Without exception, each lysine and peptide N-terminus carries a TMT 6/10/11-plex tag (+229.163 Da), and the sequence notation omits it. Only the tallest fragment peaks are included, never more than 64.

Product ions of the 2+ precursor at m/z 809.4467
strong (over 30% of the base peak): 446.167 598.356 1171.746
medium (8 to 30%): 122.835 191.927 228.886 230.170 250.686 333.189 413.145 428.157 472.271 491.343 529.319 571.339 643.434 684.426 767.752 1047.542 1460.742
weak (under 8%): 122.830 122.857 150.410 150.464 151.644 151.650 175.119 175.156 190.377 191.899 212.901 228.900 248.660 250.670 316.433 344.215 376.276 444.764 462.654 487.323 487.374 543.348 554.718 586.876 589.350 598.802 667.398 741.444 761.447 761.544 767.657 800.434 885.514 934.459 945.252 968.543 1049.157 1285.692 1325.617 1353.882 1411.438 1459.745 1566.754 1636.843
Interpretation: NQVLGSGTALDSAR
Conf.: 99%
PTMs: only the fixed ones; Share of listed intensity explained: 19%; Backbone bonds with an ion: 7 of 13; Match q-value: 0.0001; Protein: L-lactate dehydrogenase (ldh, A0AAQ2RZN1); Location: 139-152; Residues whose order the peaks leave open: S6-D11, S12-A13
Ions assigned: y1 (175.119) | whole tag (230.170) | y3 (333.189) | b1 (344.215) | b2 (472.271) | a3 (543.348) | b3 (571.339) | b4-NH3 (667.398) | b4 (684.426) | b5 (741.444) | precursor-H2O++ (800.434) | y10 (934.459) | b8-H2O (968.543) | y11 (1047.542) | b11 (1285.692)

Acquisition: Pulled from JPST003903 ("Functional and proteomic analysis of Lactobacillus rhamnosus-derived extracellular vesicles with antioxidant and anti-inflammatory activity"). The sample under study is from Lacticaseibacillus rhamnosus. Sample details: strain: BS-Pro-8 (KCTC 15876BP); material: bacterial vesicles (extracellular vesicles and cell-derived vesicles, pooled); method: TMT 6-plex, nano-LC C18, Orbitrap Exploris 480; tmt channels: extracellular vesicles and cell-derived vesicles. Enzyme used for proteolysis: trypsin. Acquired with HCD fragmentation.